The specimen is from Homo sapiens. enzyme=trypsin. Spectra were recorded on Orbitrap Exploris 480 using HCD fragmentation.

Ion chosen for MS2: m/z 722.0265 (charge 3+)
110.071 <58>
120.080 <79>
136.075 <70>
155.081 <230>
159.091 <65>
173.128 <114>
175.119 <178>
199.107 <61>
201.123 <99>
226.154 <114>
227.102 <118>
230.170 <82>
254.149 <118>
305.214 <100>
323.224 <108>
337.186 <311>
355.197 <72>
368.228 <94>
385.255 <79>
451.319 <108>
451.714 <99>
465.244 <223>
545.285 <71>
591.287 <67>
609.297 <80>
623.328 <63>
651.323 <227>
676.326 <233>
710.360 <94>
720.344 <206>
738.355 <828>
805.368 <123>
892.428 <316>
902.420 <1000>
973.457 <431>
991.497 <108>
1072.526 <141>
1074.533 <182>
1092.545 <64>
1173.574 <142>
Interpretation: [+304.2071]-C[+57.0215]WSPGVTVAPEMC[+57.0215]PIR, probability 0.99
Mods: a TMTpro tag on the N-terminus, carbamidomethylation on C1 and carbamidomethylation on C13
Formula: C88[13C]7H151N23[15N]2O26S3
Monoisotopic mass: 2163.0600 Da
Observed mass: 2163.058 Da
Order not shown by the fragments: P4-G5, P14-I15
Peak annotations: [(902.420, "y7"), (738.355, "b3"), (973.457, "y8"), (892.428, "b5"), (676.326, "y5"), (155.081, "PG internal"), (651.323, "b2"), (465.244, "b1"), (720.344, "b3-H2O"), (1074.533, "b7-H2O"), (175.119, "y1"), (1173.574, "y10"), (1072.526, "y9"), (805.368, "y6"), (254.149, "PGV internal"), (227.102, "PE internal"), (173.128, "VT-CO internal"), (991.497, "b6"), (305.214, "cleaved tag"), (451.714, "y7++"), (201.123, "VT internal"), (710.360, "a3"), (368.228, "y3-NH3"), (385.255, "y3"), (355.197, "PGVT internal"), (545.285, "y4"), (159.091, "imm W"), (1092.545, "b7"), (623.328, "a2"), (199.107, "PE-CO internal")]